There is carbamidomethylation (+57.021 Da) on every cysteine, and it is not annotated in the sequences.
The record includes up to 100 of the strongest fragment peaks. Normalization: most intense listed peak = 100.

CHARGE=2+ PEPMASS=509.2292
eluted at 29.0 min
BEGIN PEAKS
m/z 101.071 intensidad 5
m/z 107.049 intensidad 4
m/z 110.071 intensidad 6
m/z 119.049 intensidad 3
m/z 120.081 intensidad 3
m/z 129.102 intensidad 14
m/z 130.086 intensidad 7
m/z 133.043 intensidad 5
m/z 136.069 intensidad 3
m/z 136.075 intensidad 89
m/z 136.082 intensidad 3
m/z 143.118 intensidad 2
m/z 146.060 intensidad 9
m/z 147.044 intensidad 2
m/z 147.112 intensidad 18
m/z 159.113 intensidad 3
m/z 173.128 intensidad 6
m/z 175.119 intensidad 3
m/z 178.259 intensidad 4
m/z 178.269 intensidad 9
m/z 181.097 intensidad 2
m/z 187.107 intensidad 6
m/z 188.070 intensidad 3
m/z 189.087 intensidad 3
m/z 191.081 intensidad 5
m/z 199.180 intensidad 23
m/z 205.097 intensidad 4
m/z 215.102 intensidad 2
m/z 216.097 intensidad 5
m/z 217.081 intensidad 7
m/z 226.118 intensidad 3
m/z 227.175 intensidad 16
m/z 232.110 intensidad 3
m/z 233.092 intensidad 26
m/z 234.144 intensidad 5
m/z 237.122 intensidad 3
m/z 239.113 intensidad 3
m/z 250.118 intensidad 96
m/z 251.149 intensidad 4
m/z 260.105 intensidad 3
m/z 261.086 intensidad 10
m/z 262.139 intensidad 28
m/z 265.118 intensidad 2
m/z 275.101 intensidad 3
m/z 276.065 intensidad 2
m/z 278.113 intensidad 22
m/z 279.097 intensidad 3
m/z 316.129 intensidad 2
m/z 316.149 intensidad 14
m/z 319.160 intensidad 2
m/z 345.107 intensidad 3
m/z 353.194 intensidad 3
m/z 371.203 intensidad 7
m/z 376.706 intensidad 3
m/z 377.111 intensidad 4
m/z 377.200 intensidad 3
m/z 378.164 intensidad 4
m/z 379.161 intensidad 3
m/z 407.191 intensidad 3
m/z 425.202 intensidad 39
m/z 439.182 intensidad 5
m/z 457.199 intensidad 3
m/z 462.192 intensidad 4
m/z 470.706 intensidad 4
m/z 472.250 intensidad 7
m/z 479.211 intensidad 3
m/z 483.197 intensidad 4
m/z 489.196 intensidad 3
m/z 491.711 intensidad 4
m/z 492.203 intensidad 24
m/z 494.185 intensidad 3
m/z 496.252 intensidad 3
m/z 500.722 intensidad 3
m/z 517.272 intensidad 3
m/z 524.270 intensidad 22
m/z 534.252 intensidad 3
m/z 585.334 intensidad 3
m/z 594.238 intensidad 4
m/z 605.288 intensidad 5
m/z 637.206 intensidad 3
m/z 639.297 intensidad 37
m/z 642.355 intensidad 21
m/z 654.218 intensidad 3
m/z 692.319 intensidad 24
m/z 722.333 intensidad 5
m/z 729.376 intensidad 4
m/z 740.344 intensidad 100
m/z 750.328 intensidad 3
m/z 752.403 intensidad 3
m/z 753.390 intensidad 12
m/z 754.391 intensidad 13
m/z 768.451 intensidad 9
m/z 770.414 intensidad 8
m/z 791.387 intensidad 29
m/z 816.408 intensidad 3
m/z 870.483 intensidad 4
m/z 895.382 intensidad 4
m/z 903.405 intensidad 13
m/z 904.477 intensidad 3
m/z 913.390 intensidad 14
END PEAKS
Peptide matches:
1. NYTDVYDK - 0.99
Chemical formula: C45H64N10O17
Theoretical neutral mass: 1016.4451 Da
Matched intensity: 55%
Cleavages seen: 7 of 7
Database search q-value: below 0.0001
Source protein: Guanine deaminase (GDA, A0A8I5MZX5)
Location: 353-360
Observed mass: 1016.444 Da
Assigned peaks: 129.102 [y1-18]; 130.086 [y1-17]; 136.075 [Y immonium]; 147.112 [y1]; 187.107 [internal-DV-28]; 189.087 [internal-TD-28]; 215.102 [internal-DV]; 217.081 [internal-TD]; 237.122 [internal-YT-28]; 250.118 [a2]; 260.105 [b2-18]; 261.086 [b2-17]; 262.139 [y2]; 265.118 [internal-YT]; 278.113 [b2]; 279.097 [internal-YD]; 316.149 [internal-TDV]; 378.164 [internal-DVY]; 379.161 [b3]; 407.191 [y3-18]; 425.202 [y3]; 479.211 [internal-YTDV]; 494.185 [b4]; 524.270 [y4]; 639.297 [y5]; 722.333 [y6-18]; 740.344 [y6]; 903.405 [y7]

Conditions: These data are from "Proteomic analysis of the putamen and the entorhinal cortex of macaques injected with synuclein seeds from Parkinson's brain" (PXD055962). Conditions of this sample: organism: Papio (baboon). The protease used was trypsin. MS/MS on Orbitrap Fusion Lumos, fragmentation by HCD.